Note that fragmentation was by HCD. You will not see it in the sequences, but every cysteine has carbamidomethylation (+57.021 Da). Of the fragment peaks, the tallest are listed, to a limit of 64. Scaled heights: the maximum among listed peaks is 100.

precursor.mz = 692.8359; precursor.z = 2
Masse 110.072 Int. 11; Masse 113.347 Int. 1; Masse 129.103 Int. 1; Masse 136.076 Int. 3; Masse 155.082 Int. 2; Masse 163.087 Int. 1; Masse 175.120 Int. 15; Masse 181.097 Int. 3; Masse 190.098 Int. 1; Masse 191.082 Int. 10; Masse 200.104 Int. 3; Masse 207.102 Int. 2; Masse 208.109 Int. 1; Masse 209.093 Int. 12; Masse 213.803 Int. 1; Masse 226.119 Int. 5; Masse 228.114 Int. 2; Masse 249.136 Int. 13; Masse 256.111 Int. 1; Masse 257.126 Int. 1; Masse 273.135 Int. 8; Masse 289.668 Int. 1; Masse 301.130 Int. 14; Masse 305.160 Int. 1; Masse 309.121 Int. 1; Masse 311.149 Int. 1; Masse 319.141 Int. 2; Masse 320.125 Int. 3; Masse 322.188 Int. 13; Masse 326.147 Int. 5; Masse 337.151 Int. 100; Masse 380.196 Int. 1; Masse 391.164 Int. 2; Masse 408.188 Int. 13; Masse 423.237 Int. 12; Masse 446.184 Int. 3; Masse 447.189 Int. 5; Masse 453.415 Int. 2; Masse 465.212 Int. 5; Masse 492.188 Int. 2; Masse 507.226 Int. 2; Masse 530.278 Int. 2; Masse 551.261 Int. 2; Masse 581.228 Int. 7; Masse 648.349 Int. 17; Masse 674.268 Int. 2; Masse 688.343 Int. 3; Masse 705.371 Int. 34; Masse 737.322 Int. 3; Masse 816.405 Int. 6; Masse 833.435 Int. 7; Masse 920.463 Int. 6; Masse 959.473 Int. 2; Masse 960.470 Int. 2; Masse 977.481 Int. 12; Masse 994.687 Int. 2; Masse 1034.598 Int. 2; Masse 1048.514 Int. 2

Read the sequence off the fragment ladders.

Precursor at m/z 692.8359 and 2+, hence neutral mass 1383.657 Da.

y ladder from the C-terminus, baseline water + proton = 19.018:
y1 175.120: +156.102 = R
y2 322.188: +147.068 = F
y3 423.237: +101.049 = T
y5 648.349: +225.112 = possibly P + Q
y6 705.371: +57.022 = G
y7 833.435: +128.064 = Q
y8 920.463: +87.028 = S
y9 977.481: +57.018 = G
y10 1048.514: +71.033 = A
Between the last y ion and the whole peptide (MH+): 336.15 = a gap, not read here

For the b series, read from the N-terminus and start from a proton (1.007):
b2 209.093: +208.086 = possibly A + H
b3 337.151: +128.058 = Q
b4 408.188: +71.037 = A
b5 465.212: +57.024 = G
b(n) 737.322: +272.110 = a gap, not read here

Result: (208.086 Da)QAGSQG(225.112 Da)TFR, incomplete where a mass is shown.

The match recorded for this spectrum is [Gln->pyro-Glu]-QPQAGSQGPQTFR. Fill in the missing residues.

[Gln->pyro-Glu]-QP accounts for the 208.086 gap (calc. 208.085).
PQ accounts for the 225.112 gap (calc. 225.111).
Its calculated mass is 1383.653 Da, and the precursor gives 1383.657.

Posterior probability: 99%
Labelled peaks:
| m/z | ion |
|---|---|
| 155.082 | int. GP |
| 175.120 | y(1) |
| 181.097 | a(2) |
| 191.082 | b(2)-H2O |
| 200.104 | int. QA |
| 209.093 | b(2) |
| 226.119 | int. PQ |
| 257.126 | int. QAG |
| 305.160 | y(2)-NH3 |
| 319.141 | b(3)-H2O |
| 320.125 | b(3)-NH3 |
| 322.188 | y(2) |
| 337.151 | b(3) |
| 380.196 | a(4) |
| 391.164 | b(4)-NH3 |
| 408.188 | b(4) |
| 423.237 | y(3) |
| 465.212 | b(5) |
| 648.349 | y(5) |
| 688.343 | y(6)-NH3 |
| 705.371 | y(6) |
| 737.322 | b(8) |
| 816.405 | y(7)-NH3 |
| 833.435 | y(7) |
| 920.463 | y(8) |
| 959.473 | y(9)-H2O |
| 977.481 | y(9) |
| 1048.514 | y(10) |